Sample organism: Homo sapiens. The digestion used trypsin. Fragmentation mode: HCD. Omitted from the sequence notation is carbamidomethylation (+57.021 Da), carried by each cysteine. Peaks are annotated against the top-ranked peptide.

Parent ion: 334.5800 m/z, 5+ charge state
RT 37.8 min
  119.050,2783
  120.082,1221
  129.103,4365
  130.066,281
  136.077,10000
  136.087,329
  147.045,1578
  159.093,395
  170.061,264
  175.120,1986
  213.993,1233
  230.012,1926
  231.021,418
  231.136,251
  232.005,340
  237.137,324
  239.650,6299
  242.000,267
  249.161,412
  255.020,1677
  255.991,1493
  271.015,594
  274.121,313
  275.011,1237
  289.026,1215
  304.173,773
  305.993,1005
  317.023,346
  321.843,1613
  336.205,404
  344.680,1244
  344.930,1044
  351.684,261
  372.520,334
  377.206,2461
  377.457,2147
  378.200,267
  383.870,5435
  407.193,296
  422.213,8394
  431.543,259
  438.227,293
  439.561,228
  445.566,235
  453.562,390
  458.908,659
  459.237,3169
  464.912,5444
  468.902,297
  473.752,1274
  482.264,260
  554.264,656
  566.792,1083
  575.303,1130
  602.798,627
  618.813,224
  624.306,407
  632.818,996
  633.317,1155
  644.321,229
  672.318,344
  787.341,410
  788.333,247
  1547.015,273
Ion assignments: 120.082 (immonium F) | 136.077 (immonium Y) | 159.093 (immonium W) | 175.120 (y1+) | 231.136 (y3-NH3++) | 239.650 (y3++) | 249.161 (a2+) | 304.173 (y4++) | 321.843 (y7+++) | 344.680 (b5-H2O++) | 383.870 (y8+++) | 422.213 (y9+++) | 438.227 (y6-NH3++) | 464.912 (y10+++) | 473.752 (y7-NH3++) | 482.264 (y7++) | 566.792 (y8-NH3++) | 575.303 (y8++) | 624.306 (y9-NH3++) | 632.818 (y9++) | 633.317 (y9++ isotope)
Match: YLKDWAREEFRR [secure, 99%]
Chemical formula: C76H113N23O20
Calculated mass: 1667.8532 Da
Precursor mass error: +6.2 ppm
Intensity explained: 57%
Protein match: LYR motif-containing protein 2 (LYRM2, Q9NU23)